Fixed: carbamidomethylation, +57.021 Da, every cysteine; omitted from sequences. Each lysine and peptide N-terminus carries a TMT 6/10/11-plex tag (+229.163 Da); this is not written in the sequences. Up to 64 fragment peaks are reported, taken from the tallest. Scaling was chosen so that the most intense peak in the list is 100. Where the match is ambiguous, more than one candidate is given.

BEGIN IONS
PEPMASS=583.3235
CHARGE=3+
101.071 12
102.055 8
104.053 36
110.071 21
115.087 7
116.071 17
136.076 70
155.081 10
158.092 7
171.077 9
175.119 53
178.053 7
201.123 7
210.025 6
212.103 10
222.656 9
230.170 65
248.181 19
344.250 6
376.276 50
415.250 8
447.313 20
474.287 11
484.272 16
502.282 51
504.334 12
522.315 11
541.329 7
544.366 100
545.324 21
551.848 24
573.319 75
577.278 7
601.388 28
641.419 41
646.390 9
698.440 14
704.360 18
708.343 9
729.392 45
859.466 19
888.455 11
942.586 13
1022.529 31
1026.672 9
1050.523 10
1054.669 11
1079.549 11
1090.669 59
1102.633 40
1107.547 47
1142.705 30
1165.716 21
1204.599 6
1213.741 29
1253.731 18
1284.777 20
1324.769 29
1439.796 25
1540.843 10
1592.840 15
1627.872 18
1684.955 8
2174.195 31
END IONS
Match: RPMDGTYGPPAK [high]
Formula: C72[13C]8H128N18[15N]2O21S | Monoisotopic mass: 1746.9493 Da | Mass error: -0.3 ppm | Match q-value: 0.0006 | From protein: AT-rich interactive domain-containing protein 1A (ARID1A, O14497) | Observed mass: 1746.949 Da | Order not shown by the fragments: R1-D4, G5-Y7
Labelled peaks: y3 at 544.366; immonium Y at 136.076; whole tag at 230.170; y1 at 376.276; b8 at 1107.547; b4 at 729.392; y4 at 641.419; immonium M at 104.053; a7 at 1022.529; y2 at 447.313; y5 at 698.440; a8 at 1079.549; b7 at 1050.523; b9 at 1204.599

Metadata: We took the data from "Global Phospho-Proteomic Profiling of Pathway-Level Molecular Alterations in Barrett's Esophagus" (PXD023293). Source species: Homo sapiens. Sample conditions: material: esophageal biopsy; multiplexed: Barrett's esophagus, paired adjacent normal and non-Barrett's control biopsies. The protease used was trypsin. What were the spectra measured on? Q Exactive HF-X. Fragment peaks have been charge-reduced to 1+ wherever their charge could be determined.